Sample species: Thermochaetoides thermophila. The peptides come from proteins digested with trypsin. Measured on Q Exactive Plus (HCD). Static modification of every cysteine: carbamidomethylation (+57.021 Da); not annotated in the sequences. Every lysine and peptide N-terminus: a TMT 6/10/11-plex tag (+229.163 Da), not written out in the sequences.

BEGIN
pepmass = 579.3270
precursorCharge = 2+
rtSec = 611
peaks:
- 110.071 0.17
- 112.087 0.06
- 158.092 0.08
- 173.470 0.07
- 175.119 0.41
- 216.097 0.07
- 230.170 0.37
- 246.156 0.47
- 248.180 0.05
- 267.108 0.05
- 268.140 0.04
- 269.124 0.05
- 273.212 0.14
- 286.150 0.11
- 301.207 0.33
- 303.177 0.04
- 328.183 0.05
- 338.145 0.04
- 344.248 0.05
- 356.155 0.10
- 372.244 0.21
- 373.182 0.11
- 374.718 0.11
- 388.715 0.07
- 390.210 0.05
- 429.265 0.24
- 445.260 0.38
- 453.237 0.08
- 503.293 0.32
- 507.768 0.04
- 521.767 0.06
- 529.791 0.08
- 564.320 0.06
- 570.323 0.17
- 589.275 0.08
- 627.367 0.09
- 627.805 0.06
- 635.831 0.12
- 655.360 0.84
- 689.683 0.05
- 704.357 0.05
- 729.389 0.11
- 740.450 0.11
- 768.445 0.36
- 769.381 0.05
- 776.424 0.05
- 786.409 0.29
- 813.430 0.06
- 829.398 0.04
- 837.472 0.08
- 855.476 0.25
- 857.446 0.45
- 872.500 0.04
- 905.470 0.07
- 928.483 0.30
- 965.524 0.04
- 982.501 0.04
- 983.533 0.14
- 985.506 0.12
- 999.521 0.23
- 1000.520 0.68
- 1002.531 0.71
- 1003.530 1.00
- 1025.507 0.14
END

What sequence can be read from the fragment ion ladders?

With m/z 579.3270 and charge 2+, the precursor has a neutral mass of 1156.639 Da.

y ladder from the C-terminus, baseline water + proton = 19.018:
y1 175.119: +156.101 = R
y2 303.177: +128.058 = Q
y3 390.210: +87.033 = S
y4 503.293: +113.083 = L/I
y6 729.389: +226.096 = possibly E + P (order not shown)
y7 786.409: +57.020 = G
y8 857.446: +71.037 = A
From the final y ion to the whole peptide (MH+): 300.20 = A with the terminal +229.16

b ions in order from the N-terminus, measured from a proton (1.007):
b1 301.207: +300.200 = A with the terminal +229.16
b2 372.244: +71.037 = A
b3 429.265: +57.021 = G
b5 655.360: +226.095 = possibly E + P (order not shown)
b6 768.445: +113.085 = L/I
b7 855.476: +87.031 = S
b8 983.533: +128.057 = Q
Delta mass, final b ion to full peptide (MH+ minus water): 156.10 = R

So far the sequence reads AAG[gap 226.095]LSQR, with masses in place of the unread parts. L = Leu or Ile.

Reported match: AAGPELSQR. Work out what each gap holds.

PE accounts for the 226.095 gap (calc. 226.095).
Whole peptide: calculated 1156.640 Da, measured 1156.639.

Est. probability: 99%
Fragment annotation:
* 655.360 = b5
* 857.446 = y8
* 175.119 = y1
* 230.170 = intact tag
* 768.445 = b6
* 301.207 = b1
* 503.293 = y4
* 786.409 = y7
* 855.476 = b7
* 429.265 = b3
* 372.244 = b2
* 570.323 = precursor-18^2+
* 273.212 = a1
* 983.533 = b8
* 729.389 = y6
* 373.182 = y3-17
* 286.150 = y2-17
* 740.450 = a6
* 627.367 = a5
* 837.472 = b7-18
* 158.092 = y1-17
* 216.097 = internal-SQ
* 112.087 = imm(R-17)
* 344.248 = a2
* 769.381 = y7-17
* 390.210 = y3
* 303.177 = y2
* 965.524 = b8-18